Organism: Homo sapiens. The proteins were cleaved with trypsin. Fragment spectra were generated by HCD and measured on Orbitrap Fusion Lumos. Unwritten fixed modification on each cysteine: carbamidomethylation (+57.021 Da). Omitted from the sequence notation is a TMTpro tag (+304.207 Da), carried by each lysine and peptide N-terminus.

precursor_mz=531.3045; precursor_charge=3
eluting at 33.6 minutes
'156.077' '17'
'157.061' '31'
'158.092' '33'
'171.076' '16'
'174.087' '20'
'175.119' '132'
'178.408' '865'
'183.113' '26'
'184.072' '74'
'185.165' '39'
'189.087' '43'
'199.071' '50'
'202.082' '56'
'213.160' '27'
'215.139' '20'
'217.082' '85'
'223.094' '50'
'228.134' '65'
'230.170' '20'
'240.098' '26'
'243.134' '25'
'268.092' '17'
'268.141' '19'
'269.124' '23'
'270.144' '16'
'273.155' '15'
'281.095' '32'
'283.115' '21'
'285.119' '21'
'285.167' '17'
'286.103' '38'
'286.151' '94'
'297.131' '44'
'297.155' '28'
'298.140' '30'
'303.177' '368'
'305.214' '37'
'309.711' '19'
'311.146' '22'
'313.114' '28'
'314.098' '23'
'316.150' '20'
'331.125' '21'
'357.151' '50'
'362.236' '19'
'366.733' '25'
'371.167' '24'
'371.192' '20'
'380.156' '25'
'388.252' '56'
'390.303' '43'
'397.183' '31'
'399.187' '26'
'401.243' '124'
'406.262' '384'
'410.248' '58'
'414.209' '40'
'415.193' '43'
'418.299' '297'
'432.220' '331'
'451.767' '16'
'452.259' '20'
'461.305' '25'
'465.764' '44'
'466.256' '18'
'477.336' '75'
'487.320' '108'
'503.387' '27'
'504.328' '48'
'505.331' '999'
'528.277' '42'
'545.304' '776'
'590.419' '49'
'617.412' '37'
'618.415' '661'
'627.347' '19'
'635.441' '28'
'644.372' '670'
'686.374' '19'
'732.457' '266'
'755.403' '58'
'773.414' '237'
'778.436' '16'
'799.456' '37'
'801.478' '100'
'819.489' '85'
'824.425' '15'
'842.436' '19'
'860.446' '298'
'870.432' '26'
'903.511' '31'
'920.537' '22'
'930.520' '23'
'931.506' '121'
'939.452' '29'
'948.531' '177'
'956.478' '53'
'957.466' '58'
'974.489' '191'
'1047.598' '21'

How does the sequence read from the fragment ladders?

Precursor m/z 531.3045 at 3+ works out to 1590.892 Da neutral mass.

y ladder from the C-terminus, baseline water + proton = 19.018:
y1 175.119: +156.101 = R
y2 303.177: +128.058 = Q
y3 432.220: +129.043 = E
y4 545.304: +113.084 = L/I
y5 644.372: +99.068 = V
y6 773.414: +129.042 = E
y7 860.446: +87.032 = S
y8 974.489: +114.043 = N
Step from the last y ion to MH+: 617.41 = an unresolved gap

b series, read from the N-terminus, starting from a proton (1.007):
b1 406.262: +405.255 = T with the terminal +304.21
b2 505.331: +99.069 = V
b3 618.415: +113.084 = L/I
b4 732.457: +114.042 = N
b5 819.489: +87.032 = S
b6 948.531: +129.042 = E
b7 1047.598: +99.067 = V

matched_peptide = TVLNSEVLEQR; calculated_mass = 1590.890 Da. The ladders do not distinguish L from I.

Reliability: 0.99
Annotation:
175.12	y1
303.18	y2
432.22	y3
545.30	y4
273.16	y4^2
644.37	y5
773.41	y6
860.45	y7
974.49	y8
406.26	b1
505.33	b2
618.42	b3
732.46	b4
819.49	b5
948.53	b6
1047.60	b7
158.09	y1-17
285.17	y2-18
286.15	y2-17
414.21	y3-18
415.19	y3-17
528.28	y4-17
627.35	y5-17
755.40	y6-18
842.44	y7-18
956.48	y8-18
957.47	y8-17
487.32	b2-18
801.48	b5-18
930.52	b6-18
931.51	b6-17
477.34	a2
590.42	a3
920.54	a6
174.09	int. NS-28
184.07	int. NS-18
185.17	int. VL-28
189.09	int. SE-28
199.07	int. SE-18
202.08	int. NS
213.16	int. VL
215.14	int. LE-28
217.08	int. SE
228.13	int. LN
243.13	int. LE
298.14	int. SEV-18
313.11	int. NSE-18
316.15	int. SEV
331.13	int. NSE
371.19	int. LEQ
305.21	tag ion